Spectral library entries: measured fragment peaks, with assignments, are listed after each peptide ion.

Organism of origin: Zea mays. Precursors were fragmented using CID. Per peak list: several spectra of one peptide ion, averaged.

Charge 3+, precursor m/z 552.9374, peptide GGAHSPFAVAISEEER
[304.157, 46] (y2)
[323.139, 26] (b4)
[349.167, 35]
[363.166, 42] (b8(2+))
[382.177, 37] (a5)
[398.702, 65]
[410.171, 128] (b5)
[412.699, 61] (b9(2+))
[433.196, 67] (y3)
[448.217, 36] (b10(2+))
[562.237, 190] (y4)
[626.297, 43] (a7)
[631.260, 48] (y5-H2O)
[632.253, 33] (y5-H2O isotope)
[649.268, 999] (y5)
[654.288, 148] (b7)
[697.331, 90] (a8)
[707.315, 71] (b8-H2O)
[725.325, 668] (b8)
[744.341, 34] (y6-H2O)
[762.352, 566] (y6)
[796.364, 92]
[806.383, 28] (b9-H2O)
[815.376, 36] (y7-H2O)
[824.392, 276] (b9)
[833.388, 506] (y7)
[867.434, 21] (a10)
[877.417, 24] (b10-H2O)
[895.429, 311] (b10)
[932.456, 76] (y8)
[1008.511, 21] (b11)
Confidence: very high, 99%